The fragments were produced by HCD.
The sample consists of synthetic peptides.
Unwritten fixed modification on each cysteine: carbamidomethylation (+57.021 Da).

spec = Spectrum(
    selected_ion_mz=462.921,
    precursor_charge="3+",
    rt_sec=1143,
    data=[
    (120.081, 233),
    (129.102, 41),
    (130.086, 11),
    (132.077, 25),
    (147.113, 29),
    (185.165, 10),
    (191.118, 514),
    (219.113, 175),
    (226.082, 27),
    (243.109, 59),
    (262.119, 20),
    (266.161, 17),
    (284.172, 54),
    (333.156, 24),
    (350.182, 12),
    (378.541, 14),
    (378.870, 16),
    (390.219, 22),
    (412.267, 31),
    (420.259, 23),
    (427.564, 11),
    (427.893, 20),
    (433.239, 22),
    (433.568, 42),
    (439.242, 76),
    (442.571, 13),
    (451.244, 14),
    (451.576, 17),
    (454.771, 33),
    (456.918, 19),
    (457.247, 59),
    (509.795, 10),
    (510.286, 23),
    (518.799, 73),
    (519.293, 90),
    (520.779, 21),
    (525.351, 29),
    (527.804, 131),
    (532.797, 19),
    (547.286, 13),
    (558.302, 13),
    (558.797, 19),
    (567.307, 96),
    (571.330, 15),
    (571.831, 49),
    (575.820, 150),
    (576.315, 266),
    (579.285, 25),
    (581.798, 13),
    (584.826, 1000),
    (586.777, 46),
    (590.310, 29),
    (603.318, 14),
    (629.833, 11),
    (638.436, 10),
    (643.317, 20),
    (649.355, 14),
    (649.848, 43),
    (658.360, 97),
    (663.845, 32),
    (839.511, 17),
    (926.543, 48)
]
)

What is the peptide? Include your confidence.
AFNQSSNLIKHK (very strong)

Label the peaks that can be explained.
y1 = 147.113, y2 = 284.172, y3 = 412.267, y4 = 525.351, y5 = 638.436, y7 = 839.511, y7 2+ = 420.259, y8 = 926.543, y9 2+ = 527.804, y10 2+ = 584.826, y10 3+ = 390.219, y11 2+ = 658.360, y11 3+ = 439.242, b2 = 219.113, b3 = 333.156, y1-H2O = 129.102, y1-NH3 = 130.086, y2-H2O = 266.161, y8-H2O 2+ = 454.771, y9-H2O 2+ = 518.799, y9-NH3 2+ = 519.293, y10-H2O 2+ = 575.820, y10-NH3 2+ = 576.315, y11-H2O 2+ = 649.355, y11-NH3 2+ = 649.848, a2 = 191.118, p-H2O 3+ = 456.918, p-NH3 3+ = 457.247, NQ internal = 243.109, FN internal = 262.119, imm F = 120.081